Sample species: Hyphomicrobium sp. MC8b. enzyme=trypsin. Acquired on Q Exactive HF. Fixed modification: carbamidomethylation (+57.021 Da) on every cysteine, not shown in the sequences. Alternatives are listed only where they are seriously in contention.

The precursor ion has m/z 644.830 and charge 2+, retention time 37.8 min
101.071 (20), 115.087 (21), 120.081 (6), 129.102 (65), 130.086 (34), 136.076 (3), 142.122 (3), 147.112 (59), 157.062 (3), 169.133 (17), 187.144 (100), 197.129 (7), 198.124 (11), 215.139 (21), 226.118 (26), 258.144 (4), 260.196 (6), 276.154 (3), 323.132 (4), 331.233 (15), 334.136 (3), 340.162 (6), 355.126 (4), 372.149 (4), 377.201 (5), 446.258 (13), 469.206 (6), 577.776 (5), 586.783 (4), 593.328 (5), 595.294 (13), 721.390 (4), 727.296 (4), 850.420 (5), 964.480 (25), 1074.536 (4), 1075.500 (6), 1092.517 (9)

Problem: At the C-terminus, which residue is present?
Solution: The residue is lysine (K).

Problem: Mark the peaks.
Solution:
immonium Q: 101.071
immonium F: 120.081
y1-H2O+: 129.102
y1-NH3+: 130.086
y1+: 147.112
a2+: 169.133
b2+: 197.129
internal-PQ-CO: 198.124
internal-PQ: 226.118
y2+: 260.196
y3+: 331.233
internal-FDA: 334.136
internal-PQN: 340.162
internal-QNE: 372.149
y4+: 446.258
internal-PQNE: 469.206
y10-NH3++: 586.783
y5+: 593.328
y10++: 595.294
y6+: 721.390
y7+: 850.420
y8+: 964.480
y9-H2O+: 1074.536
y9-NH3+: 1075.500
y9+: 1092.517

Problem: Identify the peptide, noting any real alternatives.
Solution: VPQNEQFDAIK (confidence 99%)